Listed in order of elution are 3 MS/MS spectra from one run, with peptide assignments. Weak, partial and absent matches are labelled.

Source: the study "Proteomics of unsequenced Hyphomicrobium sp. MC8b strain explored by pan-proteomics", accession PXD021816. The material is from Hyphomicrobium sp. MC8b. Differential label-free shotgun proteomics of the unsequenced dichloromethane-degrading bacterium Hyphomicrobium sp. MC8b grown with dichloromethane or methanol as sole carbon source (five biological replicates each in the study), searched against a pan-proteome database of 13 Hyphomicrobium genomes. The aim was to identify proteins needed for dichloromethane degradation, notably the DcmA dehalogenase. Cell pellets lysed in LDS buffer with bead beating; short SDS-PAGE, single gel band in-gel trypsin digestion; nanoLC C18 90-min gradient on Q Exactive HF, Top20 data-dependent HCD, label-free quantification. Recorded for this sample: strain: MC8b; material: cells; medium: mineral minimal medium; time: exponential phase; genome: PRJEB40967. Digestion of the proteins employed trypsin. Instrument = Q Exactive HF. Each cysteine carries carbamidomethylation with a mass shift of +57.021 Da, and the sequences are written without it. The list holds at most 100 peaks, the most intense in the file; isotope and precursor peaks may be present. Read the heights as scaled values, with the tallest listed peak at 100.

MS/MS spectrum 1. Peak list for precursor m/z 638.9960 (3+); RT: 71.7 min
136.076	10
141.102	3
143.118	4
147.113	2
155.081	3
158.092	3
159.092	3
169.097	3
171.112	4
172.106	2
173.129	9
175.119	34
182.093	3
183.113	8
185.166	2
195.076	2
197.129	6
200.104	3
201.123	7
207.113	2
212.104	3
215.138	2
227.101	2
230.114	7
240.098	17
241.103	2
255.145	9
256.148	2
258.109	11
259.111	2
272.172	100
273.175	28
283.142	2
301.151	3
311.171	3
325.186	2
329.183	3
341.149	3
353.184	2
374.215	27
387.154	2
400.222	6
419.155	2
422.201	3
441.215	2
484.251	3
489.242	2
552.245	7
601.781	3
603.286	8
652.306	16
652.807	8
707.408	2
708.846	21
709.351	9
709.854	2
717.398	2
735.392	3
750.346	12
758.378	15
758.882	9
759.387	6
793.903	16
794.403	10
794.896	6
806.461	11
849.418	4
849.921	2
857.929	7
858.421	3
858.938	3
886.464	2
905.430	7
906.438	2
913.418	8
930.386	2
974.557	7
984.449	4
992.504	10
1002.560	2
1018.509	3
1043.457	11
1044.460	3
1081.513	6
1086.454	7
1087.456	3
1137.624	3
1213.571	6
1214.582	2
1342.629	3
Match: no reliable match

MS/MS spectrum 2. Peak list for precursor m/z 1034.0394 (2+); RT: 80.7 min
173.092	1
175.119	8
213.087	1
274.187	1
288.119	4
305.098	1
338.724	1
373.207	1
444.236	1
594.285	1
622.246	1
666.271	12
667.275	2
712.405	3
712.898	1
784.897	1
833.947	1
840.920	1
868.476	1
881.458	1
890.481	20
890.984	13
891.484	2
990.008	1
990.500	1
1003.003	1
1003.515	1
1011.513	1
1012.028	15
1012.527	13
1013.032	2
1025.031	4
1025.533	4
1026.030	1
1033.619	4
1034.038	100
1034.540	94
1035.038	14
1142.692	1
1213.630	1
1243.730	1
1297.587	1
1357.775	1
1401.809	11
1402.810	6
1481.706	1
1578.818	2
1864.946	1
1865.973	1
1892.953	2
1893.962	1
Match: TADLAGDGTTTATVLAQAIVR + a sodium ion in place of a proton (+21.982 Da) (site open)
Reliability: highly likely
Not ruled out: nothing close
Ion assignments: 1034.038 = prec++ | 1034.540 = prec++ isotope | 890.481 = y18++ | 1035.038 = prec++ 2nd isotope | 890.984 = y18++ isotope | 666.271 = b7+ | 1401.809 = y14+ | 175.119 = y1+ | 1402.810 = y14+ isotope | 1025.031 = prec-H2O++ | 1025.533 = prec-H2O++ isotope | 288.119 = b3+ | 1892.953 = b20+ | 667.275 = b7+ isotope | 891.484 = y18++ 2nd isotope | 1578.818 = y16-NH3+ | 1481.706 = b16+ | 1893.962 = b20+ isotope | 274.187 = y2+ | 1297.587 = b14+ | 1026.030 = prec-H2O++ 2nd isotope | 1142.692 = y11+ | 373.207 = int. TATV | 1243.730 = y12+ | 173.092 = b2+ | 833.947 = y17++

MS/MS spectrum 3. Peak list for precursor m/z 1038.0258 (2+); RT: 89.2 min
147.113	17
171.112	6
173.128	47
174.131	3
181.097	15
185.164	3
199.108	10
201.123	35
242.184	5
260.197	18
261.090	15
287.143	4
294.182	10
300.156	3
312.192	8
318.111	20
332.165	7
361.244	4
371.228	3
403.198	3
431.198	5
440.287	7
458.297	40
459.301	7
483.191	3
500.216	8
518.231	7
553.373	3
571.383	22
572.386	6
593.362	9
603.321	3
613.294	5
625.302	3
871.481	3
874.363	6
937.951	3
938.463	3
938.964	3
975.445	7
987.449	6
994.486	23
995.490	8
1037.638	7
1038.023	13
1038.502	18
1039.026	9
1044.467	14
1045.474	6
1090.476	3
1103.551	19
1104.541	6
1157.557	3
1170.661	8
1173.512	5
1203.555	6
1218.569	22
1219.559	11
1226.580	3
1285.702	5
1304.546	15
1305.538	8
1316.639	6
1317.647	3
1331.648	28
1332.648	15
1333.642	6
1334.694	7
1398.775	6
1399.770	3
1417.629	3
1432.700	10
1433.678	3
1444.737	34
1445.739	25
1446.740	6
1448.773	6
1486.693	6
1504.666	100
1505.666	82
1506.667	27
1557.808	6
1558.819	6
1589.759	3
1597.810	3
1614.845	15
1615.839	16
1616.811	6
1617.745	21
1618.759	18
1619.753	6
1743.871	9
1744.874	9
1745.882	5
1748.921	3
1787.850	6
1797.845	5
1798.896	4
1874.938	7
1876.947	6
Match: SIMEGILLDTMYDLPTLK with a sodium ion in place of a proton (+21.982 Da) (unlocalised)
Reliability: highly likely
Not ruled out: nothing close
Ion assignments: 1504.666 = b13+ | 1505.666 = b13+ isotope | 173.128 = a2+ | 458.297 = y4+ | 201.123 = b2+ | 1444.737 = y12+ | 1331.648 = y11+ | 1506.667 = b13+ 2nd isotope | 1445.739 = y12+ isotope | 994.486 = b9+ | 1218.569 = y10+ | 571.383 = y5+ | 1617.745 = b14+ | 318.111 = int. MEG | 1618.759 = b14+ isotope | 260.197 = y2+ | 147.113 = y1+ | 1615.839 = y14+ isotope | 1332.648 = y11+ isotope | 1614.845 = y14+ | 261.090 = int. ME | 181.097 = int. PT-H2O | 1038.023 = prec++ | 199.108 = int. PT | 294.182 = int. LPT-H2O | 1743.871 = y15+ | 1744.874 = y15+ isotope | 995.490 = b9+ isotope | 312.192 = int. LPT | 500.216 = b5-H2O+ | 440.287 = y4-H2O+ | 332.165 = b3+ | 518.231 = b5+ | 1874.938 = y16+ | 459.301 = y4+ isotope | 1333.642 = y11+ 2nd isotope | 1446.740 = y12+ 2nd isotope | 1619.753 = b14+ 2nd isotope | 171.112 = int. GI | 1557.808 = y13+ | 572.386 = y5+ isotope | 1558.819 = y13+ isotope | 431.198 = int. IMEG | 1797.845 = b16-H2O+ | 613.294 = b6-H2O+ | 242.184 = y2-H2O+ | 1745.882 = y15+ 2nd isotope | 361.244 = y3+ | 300.156 = int. EGI | 1597.810 = y14-NH3+ | 1226.580 = b11+ | 553.373 = y5-H2O+ | 483.191 = int. LD[+21.9819]TM | 174.131 = a2+ isotope | 1589.759 = a14+ | 937.951 = y16++